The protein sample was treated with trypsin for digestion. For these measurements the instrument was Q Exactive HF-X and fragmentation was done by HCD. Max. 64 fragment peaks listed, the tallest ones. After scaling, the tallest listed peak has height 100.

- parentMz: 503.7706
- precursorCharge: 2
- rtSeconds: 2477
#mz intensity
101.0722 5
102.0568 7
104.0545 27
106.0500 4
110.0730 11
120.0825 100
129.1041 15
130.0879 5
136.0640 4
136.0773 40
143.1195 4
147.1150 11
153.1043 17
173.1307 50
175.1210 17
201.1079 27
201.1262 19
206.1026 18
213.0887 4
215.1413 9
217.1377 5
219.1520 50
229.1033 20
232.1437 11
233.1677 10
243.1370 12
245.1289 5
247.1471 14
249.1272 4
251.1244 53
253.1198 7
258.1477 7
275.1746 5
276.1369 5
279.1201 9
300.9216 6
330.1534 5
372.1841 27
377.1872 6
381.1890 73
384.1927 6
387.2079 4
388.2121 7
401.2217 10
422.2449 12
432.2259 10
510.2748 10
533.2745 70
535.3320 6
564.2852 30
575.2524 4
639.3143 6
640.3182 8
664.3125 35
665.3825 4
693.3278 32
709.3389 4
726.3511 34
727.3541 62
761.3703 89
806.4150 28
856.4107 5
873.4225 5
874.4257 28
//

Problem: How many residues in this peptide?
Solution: Length: 8 residues.

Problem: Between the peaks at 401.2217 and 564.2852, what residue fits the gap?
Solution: gap=163.0635; residue=tyrosine (Y); residue mass=163.0633

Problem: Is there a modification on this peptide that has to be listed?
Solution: Negative.

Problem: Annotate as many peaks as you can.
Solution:
* 175.1210 = y1 +R
* 401.2217 = y3 +PE
* 564.2852 = y4 +Y
* 693.3278 = y5 +E
* 806.4150 = y6 +I
* 201.1262 = b2 +SL
* 384.1927 = y3-NH3
* 173.1307 = a2
* 102.0568 = imm(E)
* 136.0773 = imm(Y)

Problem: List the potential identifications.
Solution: SLIEYPER - secure
Likely co-fragmented peptide: VFPMTAEGR (2+), giving y2 232.1437, b2 247.1471, y4 432.2259, y5 533.2745, y6 664.3125, y7 761.3703